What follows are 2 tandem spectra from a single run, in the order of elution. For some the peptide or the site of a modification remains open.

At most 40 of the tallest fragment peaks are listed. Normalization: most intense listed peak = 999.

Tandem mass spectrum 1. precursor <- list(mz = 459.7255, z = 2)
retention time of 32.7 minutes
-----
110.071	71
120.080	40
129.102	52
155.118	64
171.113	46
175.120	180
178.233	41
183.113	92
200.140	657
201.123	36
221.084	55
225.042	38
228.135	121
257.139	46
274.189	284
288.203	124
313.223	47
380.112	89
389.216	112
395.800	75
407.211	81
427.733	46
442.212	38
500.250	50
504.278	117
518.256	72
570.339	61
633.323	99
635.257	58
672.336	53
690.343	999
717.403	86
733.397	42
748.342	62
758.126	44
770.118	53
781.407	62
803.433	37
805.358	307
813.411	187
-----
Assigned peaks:
y5+ 635.257
y6+ 748.342
y7+ 805.358
b2+ 171.113
y1-H2O+ 129.102
Sequence: IGLDDEEK
Posterior probability: 65%
Not ruled out: anything else, 35%

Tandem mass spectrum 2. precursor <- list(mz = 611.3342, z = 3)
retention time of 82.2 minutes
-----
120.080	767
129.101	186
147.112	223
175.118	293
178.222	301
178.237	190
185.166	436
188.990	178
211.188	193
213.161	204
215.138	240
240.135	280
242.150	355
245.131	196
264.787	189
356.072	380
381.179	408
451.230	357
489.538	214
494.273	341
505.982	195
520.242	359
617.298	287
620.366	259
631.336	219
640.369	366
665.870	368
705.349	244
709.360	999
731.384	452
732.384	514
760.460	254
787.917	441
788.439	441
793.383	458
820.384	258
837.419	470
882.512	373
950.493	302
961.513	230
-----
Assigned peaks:
y1+ 147.112
y3+ 381.179
y4+ 494.273
y6+ 709.360
y7+ 837.419
y8+ 950.493
b2+ 213.161
b6+ 640.369
y1-H2O+ 129.101
y7-NH3+ 820.384
a2+ 185.166
Sequence: VLQGLEIELQSQLSM(ox)K
Posterior probability: 98%
Not ruled out: nothing close
Modified residues: oxidation on M15
Molecular formula: C79H138N20O27S
Matched intensity: 31%
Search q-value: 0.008

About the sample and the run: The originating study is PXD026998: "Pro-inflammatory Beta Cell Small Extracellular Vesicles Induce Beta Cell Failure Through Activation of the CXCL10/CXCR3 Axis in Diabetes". organism=Mus musculus. Experimental condition: strain: MIN6; material: small extracellular vesicles from beta cells. enzyme=trypsin. Instrument: Orbitrap Fusion Lumos (fragmentation by HCD).